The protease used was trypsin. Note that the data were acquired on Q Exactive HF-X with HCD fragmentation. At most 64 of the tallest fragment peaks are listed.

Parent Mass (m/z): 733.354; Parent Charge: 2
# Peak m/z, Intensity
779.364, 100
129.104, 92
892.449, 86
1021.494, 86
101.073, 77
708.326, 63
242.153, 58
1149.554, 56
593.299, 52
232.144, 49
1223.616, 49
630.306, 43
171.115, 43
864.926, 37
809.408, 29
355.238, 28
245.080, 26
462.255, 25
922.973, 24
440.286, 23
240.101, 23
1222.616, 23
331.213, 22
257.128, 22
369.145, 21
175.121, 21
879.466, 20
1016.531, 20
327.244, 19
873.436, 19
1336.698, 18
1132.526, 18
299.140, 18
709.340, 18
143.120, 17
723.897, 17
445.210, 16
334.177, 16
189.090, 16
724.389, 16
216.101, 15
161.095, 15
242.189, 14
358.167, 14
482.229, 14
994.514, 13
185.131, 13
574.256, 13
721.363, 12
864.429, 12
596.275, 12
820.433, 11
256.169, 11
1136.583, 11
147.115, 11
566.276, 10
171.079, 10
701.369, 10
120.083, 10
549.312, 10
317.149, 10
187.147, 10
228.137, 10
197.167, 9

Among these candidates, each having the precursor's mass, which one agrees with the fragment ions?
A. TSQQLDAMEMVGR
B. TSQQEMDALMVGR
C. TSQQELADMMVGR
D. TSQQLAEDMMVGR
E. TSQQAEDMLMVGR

C = TSQQELADMMVGR. Matches among the b and y ions: 9 for A, 11 for B, 14 for C, 11 for D and 9 for E.

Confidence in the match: 0.99
Marked peaks:
- y7, 779.364
- y8, 892.449
- y9, 1021.494
- Imm-Q, 101.073
- y6, 708.326
- y10, 1149.554
- y5, 593.299
- y2, 232.144
- y11-H2O^2+, 630.306
- y4, 462.255
- y3, 331.213
- QQ internal, 257.128
- y1, 175.121
- y10-NH3, 1132.526
- b3-H2O, 299.140
- b4, 445.210
- b2, 189.090
- SQ internal, 216.101
- a2, 161.095
- LA internal, 185.131
- b5, 574.256
- y10-H2O^2+, 566.276
- b2-H2O, 171.079
- b3, 317.149
Another precursor seems to contribute: VAALVQSESGQIHGIINGYDK/3 at m/z 733.73, with y1 147.115, b2 171.115, b3 242.153, b4 355.238, y4 482.229, y5 596.275, y8 879.466, y9 1016.531